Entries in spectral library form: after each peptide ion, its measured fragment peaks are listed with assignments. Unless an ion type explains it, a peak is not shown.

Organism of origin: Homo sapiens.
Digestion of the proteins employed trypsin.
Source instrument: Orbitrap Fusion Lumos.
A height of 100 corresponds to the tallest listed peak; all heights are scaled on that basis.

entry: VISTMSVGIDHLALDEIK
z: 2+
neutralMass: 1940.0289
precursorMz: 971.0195
ions:
- [1223.658, 100, "y11"]
- [1053.549, 52, "y9"]
- [1409.769, 51, "y13"]
- [185.165, 42, "a2"]
- [938.525, 37, "y8"]
- [688.388, 36, "y6"]
- [1322.724, 35, "y12"]
- [1728.874, 30, "y16"]
- [213.160, 30, "b2"]
- [1540.801, 26, "y14"]
- [864.944, 26, "y16^2+"]
- [801.465, 25, "y7"]
- [260.197, 22, "y2"]
- [383.231, 19, "b4-H2O"]
Match confidence: near certain, 99%